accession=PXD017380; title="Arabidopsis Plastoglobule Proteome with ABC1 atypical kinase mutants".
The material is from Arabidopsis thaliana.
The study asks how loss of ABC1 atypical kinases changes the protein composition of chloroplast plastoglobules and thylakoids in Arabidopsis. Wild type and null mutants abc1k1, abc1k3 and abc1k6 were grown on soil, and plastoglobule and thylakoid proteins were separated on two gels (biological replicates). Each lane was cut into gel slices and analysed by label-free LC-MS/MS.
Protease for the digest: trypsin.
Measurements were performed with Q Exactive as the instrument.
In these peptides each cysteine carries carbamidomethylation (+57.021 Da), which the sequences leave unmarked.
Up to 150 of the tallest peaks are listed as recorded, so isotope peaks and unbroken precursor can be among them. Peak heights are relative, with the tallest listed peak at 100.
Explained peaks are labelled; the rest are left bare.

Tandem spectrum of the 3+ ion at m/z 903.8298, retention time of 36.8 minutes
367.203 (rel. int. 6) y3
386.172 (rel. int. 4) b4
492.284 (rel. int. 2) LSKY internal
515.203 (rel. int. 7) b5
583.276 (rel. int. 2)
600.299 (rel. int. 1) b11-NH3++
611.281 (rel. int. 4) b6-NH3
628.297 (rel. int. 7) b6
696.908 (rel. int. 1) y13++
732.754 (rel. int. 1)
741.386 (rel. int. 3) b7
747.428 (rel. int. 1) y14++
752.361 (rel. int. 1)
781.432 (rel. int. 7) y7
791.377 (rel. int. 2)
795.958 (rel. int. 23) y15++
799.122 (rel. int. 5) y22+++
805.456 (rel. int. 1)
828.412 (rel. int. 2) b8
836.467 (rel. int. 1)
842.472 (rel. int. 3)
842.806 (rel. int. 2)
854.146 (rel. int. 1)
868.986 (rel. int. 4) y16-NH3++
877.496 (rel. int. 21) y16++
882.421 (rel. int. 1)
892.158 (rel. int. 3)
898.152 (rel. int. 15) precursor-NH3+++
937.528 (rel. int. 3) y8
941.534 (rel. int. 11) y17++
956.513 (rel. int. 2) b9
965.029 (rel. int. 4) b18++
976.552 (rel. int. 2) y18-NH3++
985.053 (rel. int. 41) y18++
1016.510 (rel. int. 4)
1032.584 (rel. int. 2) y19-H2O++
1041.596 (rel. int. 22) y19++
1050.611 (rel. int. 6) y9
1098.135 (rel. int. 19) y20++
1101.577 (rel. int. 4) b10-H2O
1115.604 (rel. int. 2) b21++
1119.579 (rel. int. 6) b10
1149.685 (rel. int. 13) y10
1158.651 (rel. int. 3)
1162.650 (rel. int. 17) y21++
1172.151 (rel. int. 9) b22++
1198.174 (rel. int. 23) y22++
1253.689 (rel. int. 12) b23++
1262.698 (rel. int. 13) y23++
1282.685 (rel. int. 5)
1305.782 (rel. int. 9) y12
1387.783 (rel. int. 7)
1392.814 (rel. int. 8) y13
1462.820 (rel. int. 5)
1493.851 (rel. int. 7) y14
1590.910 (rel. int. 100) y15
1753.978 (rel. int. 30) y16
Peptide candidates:
1. NAEAELLSKYPTSGVVLRPGFIYGK, probability 0.99
Elemental formula: C125H197N31O36; Calculated monoisotopic mass: 2708.4538 Da; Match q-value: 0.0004; Neutral mass: 2708.468 Da